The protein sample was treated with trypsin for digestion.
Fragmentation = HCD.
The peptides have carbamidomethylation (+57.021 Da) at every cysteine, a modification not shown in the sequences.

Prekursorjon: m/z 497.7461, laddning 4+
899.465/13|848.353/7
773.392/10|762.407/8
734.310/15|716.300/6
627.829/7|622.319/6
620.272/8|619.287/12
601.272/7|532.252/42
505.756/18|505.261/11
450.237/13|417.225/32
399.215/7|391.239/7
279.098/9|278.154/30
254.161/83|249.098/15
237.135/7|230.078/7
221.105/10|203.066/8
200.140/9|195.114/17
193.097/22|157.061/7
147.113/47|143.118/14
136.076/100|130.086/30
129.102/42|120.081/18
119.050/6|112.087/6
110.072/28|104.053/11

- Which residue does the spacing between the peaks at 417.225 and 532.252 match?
  The gap equals 115.027 and corresponds to aspartate (D), which has a residue mass of 115.027.

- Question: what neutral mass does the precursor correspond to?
  1986.955 Da; that is (m/z − 1.00728) times 4.

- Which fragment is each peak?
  [(147.113, "y1 +K"), (278.154, "y2 +M"), (391.239, "y3 +L"), (762.407, "y6 +EEL"), (899.465, "y7 +H"), (450.237, "y7^2"), (627.829, "y10^2 +NLQ"), (254.161, "b2 +RP"), (417.225, "b3 +Y"), (532.252, "b4 +D"), (619.287, "b5 +S"), (734.310, "b6 +D"), (848.353, "b7 +N"), (129.102, "y1-H2O"), (130.086, "y1-NH3"), (505.261, "y8-H2O^2"), (505.756, "y8-NH3^2"), (237.135, "b2-NH3"), (399.215, "b3-H2O"), (601.272, "b5-H2O"), (716.300, "b6-H2O"), (203.066, "int. DS"), (230.078, "int. DN"), (279.098, "int. YD"), (104.053, "M immonium"), (110.072, "H immonium"), (112.087, "R-NH3 immonium"), (136.076, "Y immonium")]

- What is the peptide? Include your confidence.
  RPYDSDNLQHEELLMK
Match confidence: 0.99

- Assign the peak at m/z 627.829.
  Peak m/z 627.829 -> y10^2: the last 10 residues (NLQHEELLMK), charge 2+.

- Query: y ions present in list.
  y1, y2, y3, y6, y7 and y10.

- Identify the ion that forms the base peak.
  m/z 136.076 is due to Y immonium, that is, the immonium ion of tyrosine.

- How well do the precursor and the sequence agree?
  The calculated m/z comes out at 497.7440, for an error of +4.2 ppm.